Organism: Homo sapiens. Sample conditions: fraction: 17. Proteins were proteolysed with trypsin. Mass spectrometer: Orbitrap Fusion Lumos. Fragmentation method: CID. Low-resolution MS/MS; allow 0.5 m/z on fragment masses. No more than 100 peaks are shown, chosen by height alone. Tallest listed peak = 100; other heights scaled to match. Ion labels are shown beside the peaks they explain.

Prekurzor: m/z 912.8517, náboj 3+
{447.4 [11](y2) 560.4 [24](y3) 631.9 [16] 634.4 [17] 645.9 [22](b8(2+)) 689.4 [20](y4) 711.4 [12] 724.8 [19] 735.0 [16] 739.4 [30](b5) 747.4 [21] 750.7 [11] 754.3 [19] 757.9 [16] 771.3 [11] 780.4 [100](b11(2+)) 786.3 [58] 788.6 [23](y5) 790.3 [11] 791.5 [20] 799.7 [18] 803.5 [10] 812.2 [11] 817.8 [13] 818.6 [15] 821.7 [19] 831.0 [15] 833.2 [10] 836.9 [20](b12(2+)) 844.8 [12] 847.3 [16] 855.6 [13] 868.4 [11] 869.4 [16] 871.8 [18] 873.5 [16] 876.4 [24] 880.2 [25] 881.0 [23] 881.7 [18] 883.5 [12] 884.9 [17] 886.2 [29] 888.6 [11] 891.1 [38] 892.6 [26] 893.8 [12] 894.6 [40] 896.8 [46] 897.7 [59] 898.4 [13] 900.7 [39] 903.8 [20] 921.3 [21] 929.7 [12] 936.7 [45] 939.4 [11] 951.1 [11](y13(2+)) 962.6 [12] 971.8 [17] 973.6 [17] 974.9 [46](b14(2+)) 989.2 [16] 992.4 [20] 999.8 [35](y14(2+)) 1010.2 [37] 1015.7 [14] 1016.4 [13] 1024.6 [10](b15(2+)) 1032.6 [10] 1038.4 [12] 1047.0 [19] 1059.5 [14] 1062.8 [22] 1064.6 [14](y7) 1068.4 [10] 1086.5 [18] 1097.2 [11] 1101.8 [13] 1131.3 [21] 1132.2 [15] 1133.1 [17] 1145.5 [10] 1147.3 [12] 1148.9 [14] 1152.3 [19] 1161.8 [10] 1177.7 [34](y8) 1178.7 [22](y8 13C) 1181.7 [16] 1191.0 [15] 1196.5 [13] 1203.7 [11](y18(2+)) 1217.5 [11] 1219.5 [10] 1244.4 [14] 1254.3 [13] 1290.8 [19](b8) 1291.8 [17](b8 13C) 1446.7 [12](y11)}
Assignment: [TMT6plex]-TFSSSPPK[TMT6plex]PGDIFEVELAK[TMT6plex]
Conf.: high, 99%
Formula: C118[13C]12H205N24[15N]3O36
Theoretical neutral mass: 2735.5354 Da
Explained intensity: 24%
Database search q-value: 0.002
Stretches of unproven order: F2-S5, P7-K8, P9-D11, F13-E14, A18-K19